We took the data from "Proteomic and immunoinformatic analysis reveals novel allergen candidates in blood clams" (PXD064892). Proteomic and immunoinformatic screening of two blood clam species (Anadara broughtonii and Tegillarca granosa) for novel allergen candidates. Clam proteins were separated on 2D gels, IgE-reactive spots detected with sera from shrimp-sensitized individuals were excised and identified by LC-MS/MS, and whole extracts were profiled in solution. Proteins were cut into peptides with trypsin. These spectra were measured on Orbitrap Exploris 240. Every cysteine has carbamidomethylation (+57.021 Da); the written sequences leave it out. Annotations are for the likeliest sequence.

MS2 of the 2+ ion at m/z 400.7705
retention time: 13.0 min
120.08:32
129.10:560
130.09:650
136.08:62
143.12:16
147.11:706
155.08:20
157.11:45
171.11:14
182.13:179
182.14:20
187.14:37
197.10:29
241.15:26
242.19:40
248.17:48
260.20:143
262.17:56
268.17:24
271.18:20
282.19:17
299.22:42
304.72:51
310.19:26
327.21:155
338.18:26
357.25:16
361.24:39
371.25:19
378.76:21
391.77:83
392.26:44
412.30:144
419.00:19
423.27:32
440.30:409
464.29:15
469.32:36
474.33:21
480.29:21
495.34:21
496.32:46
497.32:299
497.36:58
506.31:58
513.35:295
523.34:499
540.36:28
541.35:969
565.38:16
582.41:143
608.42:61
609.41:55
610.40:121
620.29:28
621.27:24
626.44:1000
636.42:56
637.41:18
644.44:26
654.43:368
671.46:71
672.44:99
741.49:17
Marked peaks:
626.44,a6
541.35,b5
147.11,y1
130.09,y1-17
129.10,y1-18
523.34,b5-18
440.30,b4
654.43,b6
513.35,a5
327.21,b3
412.30,a4
260.20,y2
391.77,prec-18^2
262.17,b5-18^2
636.42,b6-18
392.26,prec-17^2
299.22,a3
242.19,y2-18
361.24,y3
423.27,b4-17
197.10,b2-17
310.19,b3-17
644.44,y6
474.33,y4
271.18,b5^2
143.12,internal GI-28
171.11,internal GI
Match: RGILTLK (moderate)
Measured neutral mass: 799.526 Da